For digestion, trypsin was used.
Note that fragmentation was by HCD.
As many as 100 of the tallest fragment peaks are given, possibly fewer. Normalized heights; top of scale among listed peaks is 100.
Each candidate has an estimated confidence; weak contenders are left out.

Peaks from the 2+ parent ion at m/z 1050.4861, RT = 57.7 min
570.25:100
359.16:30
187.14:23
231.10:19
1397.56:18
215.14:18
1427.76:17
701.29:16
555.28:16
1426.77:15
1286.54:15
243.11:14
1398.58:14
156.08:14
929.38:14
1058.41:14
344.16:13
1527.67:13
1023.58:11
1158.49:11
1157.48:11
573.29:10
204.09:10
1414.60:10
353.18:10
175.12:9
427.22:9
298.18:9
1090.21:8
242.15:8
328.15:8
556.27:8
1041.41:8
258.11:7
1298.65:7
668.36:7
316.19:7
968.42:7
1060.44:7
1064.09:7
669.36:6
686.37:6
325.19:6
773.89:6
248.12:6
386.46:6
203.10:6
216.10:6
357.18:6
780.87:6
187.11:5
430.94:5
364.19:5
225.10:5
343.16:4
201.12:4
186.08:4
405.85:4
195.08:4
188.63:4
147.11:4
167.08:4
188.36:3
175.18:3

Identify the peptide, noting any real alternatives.
TITEQIQEVENNMPETSH
Assignment confidence: 0.99

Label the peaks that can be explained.
156.08 = y1+, 187.14 = a2+, 203.10 = internal TE-CO, 215.14 = b2+, 225.10 = y2-H2O+, 231.10 = internal TE, 242.15 = internal QI, 243.11 = y2+, 258.11 = internal EQ, 298.18 = b3-H2O+, 316.19 = b3+, 328.15 = internal PET, 344.16 = y3+, 357.18 = internal QEV, 359.16 = internal TEQ, 427.22 = b4-H2O+, 555.28 = b5-H2O+, 570.25 = y5+, 573.29 = b5+, 668.36 = b6-H2O+, 686.37 = b6+, 701.29 = y6+, 929.38 = y8+, 1286.54 = y11+, 1397.56 = y12-NH3+, 1414.60 = y12+, 1527.67 = y13+

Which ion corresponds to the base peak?
The m/z 570.25 peak is y5+, meaning the last 5 residues (PETSH), charge 1+.

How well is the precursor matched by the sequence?
Calculation gives m/z 1050.4811, hence an error of +4.7 ppm.

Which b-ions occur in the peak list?
b2, b3, b5 and b6.